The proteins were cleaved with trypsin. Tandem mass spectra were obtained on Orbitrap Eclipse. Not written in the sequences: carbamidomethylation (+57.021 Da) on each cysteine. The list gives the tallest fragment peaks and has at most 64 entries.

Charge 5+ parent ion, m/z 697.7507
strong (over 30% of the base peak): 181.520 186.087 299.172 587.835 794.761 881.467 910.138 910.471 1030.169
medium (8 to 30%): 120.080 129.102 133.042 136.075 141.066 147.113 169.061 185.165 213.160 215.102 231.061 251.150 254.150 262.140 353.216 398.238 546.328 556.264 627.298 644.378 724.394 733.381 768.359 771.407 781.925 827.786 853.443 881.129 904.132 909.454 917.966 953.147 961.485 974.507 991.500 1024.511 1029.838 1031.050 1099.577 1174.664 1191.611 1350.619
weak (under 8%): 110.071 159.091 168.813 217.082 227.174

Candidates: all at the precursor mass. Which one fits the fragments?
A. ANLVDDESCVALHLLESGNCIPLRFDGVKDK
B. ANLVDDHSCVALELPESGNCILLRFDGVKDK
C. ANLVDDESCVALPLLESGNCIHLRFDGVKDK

ANLVDDESCVALHLLESGNCIPLRFDGVKDK, listed as A.

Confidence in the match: 0.99
Assigned peaks:
- 587.84: y10++
- 186.09: b2
- 910.47: y24+++ isotope
- 299.17: b3
- 1030.17: y27+++ isotope
- 794.76: y21+++
- 910.14: y24+++
- 881.47: y23+++ isotope
- 120.08: imm F
- 185.17: internal LV-CO
- 129.10: y1-H2O
- 917.97: y16++
- 853.44: y15++
- 974.51: y17++
- 1029.84: y27+++
- 1099.58: y19++
- 827.79: y22+++
- 991.50: y26+++
- 231.06: internal DD
- 1174.66: y10
- 953.15: y25+++
- 169.06: b2-NH3
- 262.14: y2
- 724.39: y12++
- 881.13: y23+++
- 546.33: y5
- 1031.05: y18++
- 909.45: y16-NH3++
- 644.38: y11++
- 133.04: imm C(cam)
- 215.10: internal VD
- 398.24: b4
- 213.16: internal LV
- 733.38: y19+++
- 251.15: internal LH
- 147.11: y1
- 217.08: internal ES
- 227.17: internal LL
- 110.07: imm H